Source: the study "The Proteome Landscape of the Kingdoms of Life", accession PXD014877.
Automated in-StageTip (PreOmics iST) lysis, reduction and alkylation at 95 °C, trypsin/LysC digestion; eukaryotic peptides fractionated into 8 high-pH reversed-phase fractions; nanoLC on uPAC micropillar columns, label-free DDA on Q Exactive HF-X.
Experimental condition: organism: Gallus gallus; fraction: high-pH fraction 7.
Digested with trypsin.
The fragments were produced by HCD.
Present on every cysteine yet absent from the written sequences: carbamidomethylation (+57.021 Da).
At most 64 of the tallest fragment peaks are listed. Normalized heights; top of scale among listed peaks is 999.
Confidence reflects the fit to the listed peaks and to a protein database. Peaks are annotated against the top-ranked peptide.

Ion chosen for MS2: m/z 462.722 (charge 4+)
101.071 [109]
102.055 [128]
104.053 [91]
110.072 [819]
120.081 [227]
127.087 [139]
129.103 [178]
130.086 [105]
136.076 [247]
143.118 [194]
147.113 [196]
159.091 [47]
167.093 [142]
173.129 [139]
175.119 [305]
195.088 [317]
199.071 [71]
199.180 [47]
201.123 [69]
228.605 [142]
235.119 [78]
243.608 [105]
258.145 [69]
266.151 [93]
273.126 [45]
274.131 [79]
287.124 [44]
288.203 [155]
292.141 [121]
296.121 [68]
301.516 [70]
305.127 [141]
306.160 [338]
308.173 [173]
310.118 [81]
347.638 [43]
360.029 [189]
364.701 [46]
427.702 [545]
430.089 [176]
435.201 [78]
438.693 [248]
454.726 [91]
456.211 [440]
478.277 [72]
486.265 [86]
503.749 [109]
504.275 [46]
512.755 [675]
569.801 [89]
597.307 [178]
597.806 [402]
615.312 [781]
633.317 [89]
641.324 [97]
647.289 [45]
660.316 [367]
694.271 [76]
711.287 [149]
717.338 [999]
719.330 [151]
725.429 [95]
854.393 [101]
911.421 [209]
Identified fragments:
m/z 175.12: y1
m/z 306.16: y2
m/z 435.20: y3
m/z 660.32: y5
m/z 717.34: y6
m/z 854.39: y7
m/z 427.70: y7++
m/z 911.42: y8
m/z 456.21: y8++
m/z 512.76: y9++
m/z 597.81: y11++
m/z 641.32: y12++
m/z 292.14: b3
m/z 711.29: b7
m/z 273.13: y4-H2O++
m/z 503.75: y9-H2O++
m/z 274.13: b3-H2O
m/z 647.29: b7-CH4SO
m/z 694.27: b7-NH3
m/z 347.64: b7-NH3++
m/z 127.09: a2
m/z 167.09: internal GH-CO
m/z 195.09: internal GH
m/z 235.12: internal PH
m/z 258.15: internal SGL
m/z 308.17: internal LGH
m/z 101.07: imm(Q)
m/z 102.06: imm(E)
m/z 104.05: imm(M)
m/z 110.07: imm(H)
Candidate: GPHM[Oxidation]QSGLLGHGPQEMR
Confidence: firm, 99%
Competing matches: nothing close
Formula: C76H122N26O24S2
Bonds covered: 12 of 16
Protein: pre-mRNA 3' end processing protein WDR33 (WDR33, A0A8V0ZXY5)
Position in protein: 836-852
Residues the ladder does not order: G1-H3, M4-Q5, P13-Q14